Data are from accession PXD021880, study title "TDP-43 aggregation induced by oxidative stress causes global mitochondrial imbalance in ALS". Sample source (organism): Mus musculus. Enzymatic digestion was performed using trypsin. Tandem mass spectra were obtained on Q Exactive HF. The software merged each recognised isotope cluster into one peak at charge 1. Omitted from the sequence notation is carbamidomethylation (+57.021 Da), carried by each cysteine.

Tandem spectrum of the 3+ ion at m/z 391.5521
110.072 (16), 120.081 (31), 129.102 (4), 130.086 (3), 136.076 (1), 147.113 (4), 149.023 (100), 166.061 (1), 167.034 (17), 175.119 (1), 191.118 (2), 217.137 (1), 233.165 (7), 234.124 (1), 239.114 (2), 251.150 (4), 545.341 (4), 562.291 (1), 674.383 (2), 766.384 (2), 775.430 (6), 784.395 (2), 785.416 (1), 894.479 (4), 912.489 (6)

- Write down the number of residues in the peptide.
  Residue count: 9.

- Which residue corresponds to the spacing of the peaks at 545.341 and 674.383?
  The step is 129.042; glutamate (E) has residue mass 129.043 and matches it.

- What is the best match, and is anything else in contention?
  #1 FLHTEIREK 0.99

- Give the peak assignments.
  110.072 immonium H
120.081 immonium F
129.102 y1-H2O
130.086 y1-NH3
147.113 y1
233.165 a2
545.341 y4
674.383 y5
775.430 y6
894.479 y7-H2O
912.489 y7

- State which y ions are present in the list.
  y1, y4, y5, y6 and y7.

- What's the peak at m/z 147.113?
  For m/z 147.113, the assignment is y1: the last residue (K), charge 1+.

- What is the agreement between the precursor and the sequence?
  The calculated m/z comes out at 391.5523, for an error of -0.4 ppm.

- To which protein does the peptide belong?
  Presequence protease, mitochondrial (Pitrm1, Q8K411), residues 893 to 901.